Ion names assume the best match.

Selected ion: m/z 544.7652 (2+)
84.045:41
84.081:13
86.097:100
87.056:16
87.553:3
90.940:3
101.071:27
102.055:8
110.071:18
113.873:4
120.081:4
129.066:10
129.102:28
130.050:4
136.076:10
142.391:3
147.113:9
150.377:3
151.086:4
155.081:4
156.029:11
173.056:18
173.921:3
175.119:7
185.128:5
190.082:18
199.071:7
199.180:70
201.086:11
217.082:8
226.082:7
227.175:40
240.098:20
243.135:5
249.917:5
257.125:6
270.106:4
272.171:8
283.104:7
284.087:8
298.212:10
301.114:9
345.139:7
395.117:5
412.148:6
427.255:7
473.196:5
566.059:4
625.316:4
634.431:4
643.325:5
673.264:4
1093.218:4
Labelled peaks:
y2+ +NG	190.082
b2+ +LL	227.175
b3+ +A	298.212
b4+ +E	427.255
b6+ +SE	643.325
y2-NH3+	173.056
y3-NH3+	301.114
b6-H2O+	625.316
a2+	199.180
internal LA	185.128
internal ES-H2O	199.071
internal AE	201.086
internal ES	217.082
internal QQ	257.125
internal SEQ	345.139
internal SEQQ	473.196
immonium E-H2O	84.045
immonium L/I	86.097
immonium N	87.056
immonium Q	101.071
immonium E	102.055
Sequences that fit: {"LLAESEQQNG": "99%"}
Calculated mass: 1087.5146 Da; Mass error: +1.2 ppm; Matched intensity: 65%; Backbone bonds with an ion: 5 of 9; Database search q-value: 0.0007; From protein: ATP synthase F1 subunit epsilon (LOC103517300, A0A1S3DF84); Organism: Diaphorina citri; Observed mass: 1087.516 Da; Order not shown by the fragments: S5-E6, N9-G10

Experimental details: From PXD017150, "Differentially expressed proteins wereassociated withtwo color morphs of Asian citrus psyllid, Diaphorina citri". Sample species: Diaphorina citri. The digest was prepared with trypsin. Instrument used: Q Exactive.